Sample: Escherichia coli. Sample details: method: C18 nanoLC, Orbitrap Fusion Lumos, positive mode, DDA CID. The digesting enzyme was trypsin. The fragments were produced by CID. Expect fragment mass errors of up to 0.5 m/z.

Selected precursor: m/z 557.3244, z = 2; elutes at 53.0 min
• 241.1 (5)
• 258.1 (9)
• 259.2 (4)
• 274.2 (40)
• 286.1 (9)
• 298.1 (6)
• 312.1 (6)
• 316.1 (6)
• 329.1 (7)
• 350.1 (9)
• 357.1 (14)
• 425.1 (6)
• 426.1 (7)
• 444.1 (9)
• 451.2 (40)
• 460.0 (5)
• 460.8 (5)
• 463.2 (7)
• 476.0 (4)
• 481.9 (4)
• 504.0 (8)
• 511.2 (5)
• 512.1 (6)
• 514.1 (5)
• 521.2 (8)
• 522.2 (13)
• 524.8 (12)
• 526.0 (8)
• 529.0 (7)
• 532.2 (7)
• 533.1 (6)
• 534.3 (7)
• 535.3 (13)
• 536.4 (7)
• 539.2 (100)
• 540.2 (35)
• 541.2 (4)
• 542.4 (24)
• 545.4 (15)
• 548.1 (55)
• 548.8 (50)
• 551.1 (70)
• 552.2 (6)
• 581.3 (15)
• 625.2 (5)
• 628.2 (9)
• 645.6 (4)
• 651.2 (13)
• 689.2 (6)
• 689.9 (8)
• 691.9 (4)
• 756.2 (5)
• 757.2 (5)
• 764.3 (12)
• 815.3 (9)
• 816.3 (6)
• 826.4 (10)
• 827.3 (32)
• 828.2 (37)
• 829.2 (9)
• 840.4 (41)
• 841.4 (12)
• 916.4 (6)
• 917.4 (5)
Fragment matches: 274.2 = y2 +VR, 651.2 = y5 +VYD, 764.3 = y6 +L, 451.2 = y7^2 +H, 350.1 = b3 +LVH, 463.2 = b4 +L, 840.4 = b7 +VYD, 535.3 = y4-NH3, 548.1 = p-H2O^2, 841.4 = b7 isotope
Match: LVHLVYDVR
Posterior probability: 99%
Other possibilities: none close
Intensity explained: 26% | Protein match: Erythronate-4-phosphate dehydrogenase (pdxB, Q8XCR0) | Residues: 312-320 | Species: Escherichia coli | Residues the ladder does not order: L1-V2, V5-D7, V8-R9